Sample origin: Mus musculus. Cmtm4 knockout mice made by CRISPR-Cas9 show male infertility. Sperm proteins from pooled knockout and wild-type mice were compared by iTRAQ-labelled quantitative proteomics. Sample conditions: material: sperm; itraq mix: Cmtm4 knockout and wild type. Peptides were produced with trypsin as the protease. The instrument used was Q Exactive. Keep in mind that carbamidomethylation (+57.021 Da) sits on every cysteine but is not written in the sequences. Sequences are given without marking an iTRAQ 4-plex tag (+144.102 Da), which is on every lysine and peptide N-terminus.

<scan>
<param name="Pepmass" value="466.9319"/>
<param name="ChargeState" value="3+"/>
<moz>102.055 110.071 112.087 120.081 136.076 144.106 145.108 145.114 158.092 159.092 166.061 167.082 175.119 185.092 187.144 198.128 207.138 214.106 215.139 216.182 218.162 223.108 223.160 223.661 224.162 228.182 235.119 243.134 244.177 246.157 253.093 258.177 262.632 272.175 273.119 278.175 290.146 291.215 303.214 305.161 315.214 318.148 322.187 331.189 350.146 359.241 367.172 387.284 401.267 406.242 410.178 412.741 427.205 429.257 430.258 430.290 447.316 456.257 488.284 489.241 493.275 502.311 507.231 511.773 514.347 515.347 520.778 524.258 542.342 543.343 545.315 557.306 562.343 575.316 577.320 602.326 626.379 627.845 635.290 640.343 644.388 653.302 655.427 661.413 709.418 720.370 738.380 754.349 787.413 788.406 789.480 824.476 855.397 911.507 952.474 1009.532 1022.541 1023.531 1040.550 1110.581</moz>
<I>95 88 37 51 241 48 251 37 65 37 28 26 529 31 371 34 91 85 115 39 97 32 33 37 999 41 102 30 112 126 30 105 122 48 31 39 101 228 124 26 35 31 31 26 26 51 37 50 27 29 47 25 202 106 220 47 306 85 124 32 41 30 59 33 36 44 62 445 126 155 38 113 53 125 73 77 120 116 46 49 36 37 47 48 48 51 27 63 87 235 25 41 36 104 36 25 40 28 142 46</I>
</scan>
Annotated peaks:
y1	175.119
y2	447.316
y2++	224.162
y3	562.343
y4	661.413
y5	824.476
y5++	412.741
y6	911.507
y6++	456.257
y7	1040.550
y7++	520.778
y8++	577.320
b1	246.157
b2	359.241
b3	488.284
b4	575.316
b5	738.380
b7	952.474
y1-NH3	158.092
y2-NH3	430.290
y3-NH3	545.315
y4-NH3	644.388
y7-H2O	1022.541
y7-NH3	1023.531
y7-H2O++	511.773
b4-H2O	557.306
b5-H2O	720.370
a1	218.162
int(IE-CO)	215.139
int(IE)	243.134
immonium E	102.055
immonium R-NH3	112.087
immonium Y	136.076
whole tag	145.108
Proposed peptide: TIESYVDKR
P(correct): 99%
Runners-up: -
Formula: C56[13C]6H103N15[15N]2O19
Calculated monoisotopic mass: 1397.7758 Da
Precursor error: -1.4 ppm
Share of listed intensity explained: 46%
Bonds covered: 8 of 8
Measured neutral mass: 1397.774 Da